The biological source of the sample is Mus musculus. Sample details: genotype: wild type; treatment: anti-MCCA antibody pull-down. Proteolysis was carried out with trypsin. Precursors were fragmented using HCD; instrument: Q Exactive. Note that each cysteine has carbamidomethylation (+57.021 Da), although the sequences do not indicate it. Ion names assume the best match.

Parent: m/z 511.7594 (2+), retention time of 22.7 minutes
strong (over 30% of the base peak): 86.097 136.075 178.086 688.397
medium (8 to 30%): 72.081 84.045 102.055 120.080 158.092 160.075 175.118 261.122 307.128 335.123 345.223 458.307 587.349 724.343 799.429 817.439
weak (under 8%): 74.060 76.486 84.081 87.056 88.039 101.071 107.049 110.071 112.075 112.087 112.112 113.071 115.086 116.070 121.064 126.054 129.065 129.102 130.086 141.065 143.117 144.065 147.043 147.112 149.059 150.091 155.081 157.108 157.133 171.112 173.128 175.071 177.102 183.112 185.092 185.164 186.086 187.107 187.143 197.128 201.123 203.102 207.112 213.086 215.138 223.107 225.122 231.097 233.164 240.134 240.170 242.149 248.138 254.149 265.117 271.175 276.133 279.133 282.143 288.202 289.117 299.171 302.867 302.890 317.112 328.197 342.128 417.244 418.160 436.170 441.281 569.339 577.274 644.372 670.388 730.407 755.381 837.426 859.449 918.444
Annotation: y(1) +R (175.118), y(2) +L (288.202), y(3) +G (345.223), y(4) +L (458.307), y(5) +E (587.349), y(6) +T (688.397), y(7) +E (817.439), b(2) +[Acetyl]-YE (335.123), b(3) +T (436.170), y(1)-H2O (157.108), y(1)-NH3 (158.092), y(2)-NH3 (271.175), y(3)-NH3 (328.197), y(4)-NH3 (441.281), y(5)-H2O (569.339), y(6)-H2O (670.388), y(7)-H2O (799.429), b(2)-H2O (317.112), b(3)-H2O (418.160), a(1) (178.086), a(2) (307.128), internal-LG-CO (143.117), internal-LG (171.112), internal-ET-CO (203.102), internal-ET-H2O (213.086), internal-ET (231.097), imm. T (74.060), imm. E-H2O (84.045), imm. L/I (86.097), imm. E (102.055), imm. R-NH3 (112.087), imm. Y (136.075)
Ranking:
  [Acetyl]-YETELGLR (85%)
Modifications: acetylation on the N-terminus | Calculated monoisotopic mass: 1021.5080 Da | Precursor mass error: -3.7 ppm | From protein: Keratin, type I cuticular Ha1 (Krt31, Q61765) | Residues: 145-152 | Taxon: Mus musculus | Measured neutral mass: 1021.504 Da